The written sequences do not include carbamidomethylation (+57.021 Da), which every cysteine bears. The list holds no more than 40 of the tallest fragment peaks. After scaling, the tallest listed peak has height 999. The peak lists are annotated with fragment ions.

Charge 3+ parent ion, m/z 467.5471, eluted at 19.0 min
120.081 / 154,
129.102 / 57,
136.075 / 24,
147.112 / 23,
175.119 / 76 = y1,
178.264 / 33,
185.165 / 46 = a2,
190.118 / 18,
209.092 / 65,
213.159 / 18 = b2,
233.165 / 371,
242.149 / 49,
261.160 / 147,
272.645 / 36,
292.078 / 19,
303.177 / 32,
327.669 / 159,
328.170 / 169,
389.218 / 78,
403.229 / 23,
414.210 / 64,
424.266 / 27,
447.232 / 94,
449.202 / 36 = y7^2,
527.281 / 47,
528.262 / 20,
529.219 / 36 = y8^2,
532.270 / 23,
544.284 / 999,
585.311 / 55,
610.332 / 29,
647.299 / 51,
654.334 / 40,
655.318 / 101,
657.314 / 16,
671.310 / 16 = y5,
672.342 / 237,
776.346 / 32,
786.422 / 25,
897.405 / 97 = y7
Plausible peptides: {"VLMCPEHETER": 0.90}
Mods: only the fixed ones
Molecular formula: C57H93N17O20S2
Monoisotopic mass: 1399.6224 Da
Error: -2.1 ppm
Matched intensity: 9%
Backbone bonds with an ion: 5 of 10
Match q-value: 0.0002
From protein: E3 ubiquitin-protein ligase Trim36 (Trim36, Q80WG7)
Residues: 209-219
Apparently also in the isolation window: FLQPGSQR (2+), giving 261.160 is b2, 303.177 is y2, 389.218 is b3, 447.232 is y4, 544.284 is y5, 672.342 is y6

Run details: This one is from Mus musculus. Experimental condition: material: testis; time: adult; extract: 80S ribosome (monosome) proteins. The digestion used trypsin. The peptide ions were fragmented by HCD; the mass spectrometer was Orbitrap Fusion Lumos.